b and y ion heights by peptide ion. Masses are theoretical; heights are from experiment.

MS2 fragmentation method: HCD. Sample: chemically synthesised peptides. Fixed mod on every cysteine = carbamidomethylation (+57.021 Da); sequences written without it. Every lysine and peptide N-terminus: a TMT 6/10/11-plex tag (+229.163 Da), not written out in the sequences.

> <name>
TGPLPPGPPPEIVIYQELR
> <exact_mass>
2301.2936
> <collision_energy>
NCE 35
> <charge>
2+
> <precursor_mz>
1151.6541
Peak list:
175.119 = 8 "y1"
288.203 = 10 "y2"
331.218 = 20 "b1"
388.239 = 27 "b2"
417.246 = 2 "y3"
485.292 = 12 "b3"
545.304 = 4 "y4"
598.376 = 100 "b4"
678.880 = 5 "y11++"
695.429 = 10 "b5"
708.367 = 6 "y5"
727.406 = 7 "y12++"
755.917 = 1 "y13++"
804.443 = 4 "y14++"
821.452 = 6 "y6"
849.503 = 25 "b7"
852.970 = 44 "y15++"
920.520 = 4 "y7"
946.556 = 3 "b8"
986.549 = 1 "y18++"
1033.604 = 8 "y8"
1162.647 = 1 "y9"
1259.699 = 8 "y10"
1269.704 = 2 "b11"
1356.752 = 17 "y11"
1382.788 = 2 "b12"
1453.805 = 22 "y12"
1481.857 = 2 "b13"
1510.826 = 19 "y13"
1594.941 = 1 "b14"
1607.879 = 29 "y14"
1704.932 = 54 "y15"
1818.016 = 2 "y16"
1915.069 = 3 "y17"
1972.090 = 4 "y18"

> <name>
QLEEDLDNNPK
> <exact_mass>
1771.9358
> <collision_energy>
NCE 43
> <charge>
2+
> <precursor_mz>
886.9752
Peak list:
358.229 = 100 "b1"
376.276 = 26 "y1"
471.313 = 27 "b2"
473.328 = 85 "y2"
587.371 = 5 "y3"
600.355 = 24 "b3"
701.414 = 11 "y4"
729.398 = 9 "b4"
816.441 = 2 "y5"
844.425 = 29 "b5"
929.525 = 3 "y6"
957.509 = 3 "b6"
1072.536 = 9 "b7"
1186.579 = 3 "b8"

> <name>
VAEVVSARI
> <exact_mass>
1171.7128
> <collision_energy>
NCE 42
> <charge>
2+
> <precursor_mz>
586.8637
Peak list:
132.102 = 4 "y1"
288.203 = 6 "y2"
329.239 = 46 "b1"
359.240 = 7 "y3"
400.276 = 22 "b2"
446.272 = 10 "y4"
521.316 = 21 "b8++"
529.318 = 100 "b3"
545.341 = 8 "y5"
628.387 = 92 "b4"
644.409 = 20 "y6"
727.455 = 37 "b5"
773.452 = 9 "y7"
814.487 = 18 "b6"
844.489 = 32 "y8"

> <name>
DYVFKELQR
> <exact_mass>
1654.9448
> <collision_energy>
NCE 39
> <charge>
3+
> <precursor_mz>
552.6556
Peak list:
175.119 = 100 "y1"
303.178 = 9 "y2"
345.197 = 58 "b1"
416.262 = 33 "y3"
451.785 = 3 "y5++"
508.260 = 43 "b2"
525.319 = 11 "y6++"
545.304 = 10 "y4"
556.331 = 52 "b5++"
574.853 = 7 "y7++"
607.329 = 54 "b3"
620.853 = 72 "b6++"
656.385 = 31 "y8++"
677.395 = 20 "b7++"
741.424 = 25 "b8++"
754.397 = 11 "b4"
902.562 = 2 "y5"
1049.630 = 3 "y6"